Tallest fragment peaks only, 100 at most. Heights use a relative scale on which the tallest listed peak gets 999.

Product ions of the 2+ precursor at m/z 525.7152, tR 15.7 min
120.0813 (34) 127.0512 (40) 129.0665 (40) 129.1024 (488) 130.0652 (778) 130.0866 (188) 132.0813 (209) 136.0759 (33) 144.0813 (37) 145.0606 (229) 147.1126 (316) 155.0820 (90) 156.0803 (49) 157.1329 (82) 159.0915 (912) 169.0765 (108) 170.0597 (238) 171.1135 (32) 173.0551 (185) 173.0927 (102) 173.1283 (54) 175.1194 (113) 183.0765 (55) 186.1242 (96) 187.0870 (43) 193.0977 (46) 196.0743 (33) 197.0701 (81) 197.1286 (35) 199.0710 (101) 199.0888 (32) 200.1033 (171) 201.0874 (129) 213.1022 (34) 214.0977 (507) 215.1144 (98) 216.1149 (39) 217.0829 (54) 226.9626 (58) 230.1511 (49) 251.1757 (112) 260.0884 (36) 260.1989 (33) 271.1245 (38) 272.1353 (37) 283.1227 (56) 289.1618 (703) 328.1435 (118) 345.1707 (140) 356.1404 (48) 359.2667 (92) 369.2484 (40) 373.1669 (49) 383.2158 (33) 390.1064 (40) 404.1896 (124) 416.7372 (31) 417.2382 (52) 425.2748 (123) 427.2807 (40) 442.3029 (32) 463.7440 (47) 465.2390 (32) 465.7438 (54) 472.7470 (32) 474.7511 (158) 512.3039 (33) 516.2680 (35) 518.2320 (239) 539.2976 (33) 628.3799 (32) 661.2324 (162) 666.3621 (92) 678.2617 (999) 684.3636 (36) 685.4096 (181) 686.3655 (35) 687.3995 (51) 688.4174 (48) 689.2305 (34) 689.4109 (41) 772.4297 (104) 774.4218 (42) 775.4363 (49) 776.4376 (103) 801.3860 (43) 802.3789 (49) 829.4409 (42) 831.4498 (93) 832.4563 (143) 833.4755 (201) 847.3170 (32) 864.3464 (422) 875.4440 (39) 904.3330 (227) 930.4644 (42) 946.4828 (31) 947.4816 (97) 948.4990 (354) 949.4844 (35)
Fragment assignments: no assignments
Candidate: no reliable match

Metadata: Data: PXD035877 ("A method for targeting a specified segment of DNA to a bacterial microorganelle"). Taxonomy: Escherichia coli. Cleavage enzyme: trypsin. Fragmentation = HCD.